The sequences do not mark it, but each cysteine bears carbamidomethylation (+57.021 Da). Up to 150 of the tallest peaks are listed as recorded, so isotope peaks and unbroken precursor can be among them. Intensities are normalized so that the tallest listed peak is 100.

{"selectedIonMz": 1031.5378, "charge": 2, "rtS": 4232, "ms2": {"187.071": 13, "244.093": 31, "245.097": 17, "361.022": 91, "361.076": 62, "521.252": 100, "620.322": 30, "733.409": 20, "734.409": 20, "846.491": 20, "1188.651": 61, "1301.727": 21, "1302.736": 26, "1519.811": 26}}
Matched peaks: {"187.071": "b2", "244.093": "b3", "521.252": "y5", "620.322": "y6", "733.409": "y7", "846.491": "y8", "1188.651": "y11", "1301.727": "y12", "1302.736": "y12 M+1"}
Best match: DAGLSTSEINEVILVGGMTR
P(correct): 0.90
PTMs: none
Chemical formula: C86H148N24O32S
Calculated monoisotopic mass: 2061.0412 Da
Precursor mass error: +9.6 ppm
Share of listed intensity explained: 60%
Backbone bonds with an ion: 8 of 19
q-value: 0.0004
Organism: Dictyostelium discoideum
Observed mass: 2061.061 Da

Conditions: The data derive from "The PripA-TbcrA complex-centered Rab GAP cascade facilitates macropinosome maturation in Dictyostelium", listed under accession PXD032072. Origin (species): Dictyostelium discoideum. The proteins had been digested by trypsin. The peptide ions were fragmented by HCD; the mass spectrometer was Q Exactive.